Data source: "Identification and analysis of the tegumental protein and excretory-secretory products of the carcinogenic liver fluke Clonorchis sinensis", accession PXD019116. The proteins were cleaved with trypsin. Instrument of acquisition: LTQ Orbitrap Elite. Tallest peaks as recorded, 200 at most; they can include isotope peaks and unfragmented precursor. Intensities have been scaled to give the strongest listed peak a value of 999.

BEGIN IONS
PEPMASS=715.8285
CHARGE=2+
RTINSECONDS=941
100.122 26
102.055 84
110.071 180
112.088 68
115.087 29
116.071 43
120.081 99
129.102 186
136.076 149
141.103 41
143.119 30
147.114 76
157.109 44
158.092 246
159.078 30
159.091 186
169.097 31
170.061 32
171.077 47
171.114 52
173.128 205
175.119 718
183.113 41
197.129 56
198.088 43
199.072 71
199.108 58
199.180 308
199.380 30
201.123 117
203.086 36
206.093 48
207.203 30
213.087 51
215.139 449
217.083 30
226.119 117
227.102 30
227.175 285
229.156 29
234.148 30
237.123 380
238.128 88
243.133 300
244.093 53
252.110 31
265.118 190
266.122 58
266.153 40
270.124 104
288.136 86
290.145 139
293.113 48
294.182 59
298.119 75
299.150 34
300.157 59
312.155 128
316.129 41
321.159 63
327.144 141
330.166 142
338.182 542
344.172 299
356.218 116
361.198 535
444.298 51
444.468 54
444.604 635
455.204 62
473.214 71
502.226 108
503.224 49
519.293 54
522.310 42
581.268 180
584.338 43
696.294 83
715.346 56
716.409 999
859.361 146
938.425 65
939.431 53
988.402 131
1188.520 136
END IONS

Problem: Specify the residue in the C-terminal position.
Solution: R = arginine.

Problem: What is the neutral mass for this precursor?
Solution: 1429.642 Da; that is (m/z − 1.00728) times 2.

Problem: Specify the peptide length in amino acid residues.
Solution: Number of residues: 11.

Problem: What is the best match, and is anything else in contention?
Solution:
- LESLEYDQDYR (prob. 99%)

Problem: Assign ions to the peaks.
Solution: y1 (175.119), y2 (338.182), a2 (215.139), b2 (243.133), y1-NH3 (158.092), y4 (581.268), imm Y (136.076), y6 (859.361), b3 (330.166), y9 (1188.520), y7 (988.402), b3-H2O (312.155), imm E (102.055), y5 (696.294), imm R-NH3 (112.088), y2-NH3 (321.159), y1-H2O (157.109)

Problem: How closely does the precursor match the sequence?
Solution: The calculated m/z equals 715.8253; accordingly, the error equals +4.4 ppm.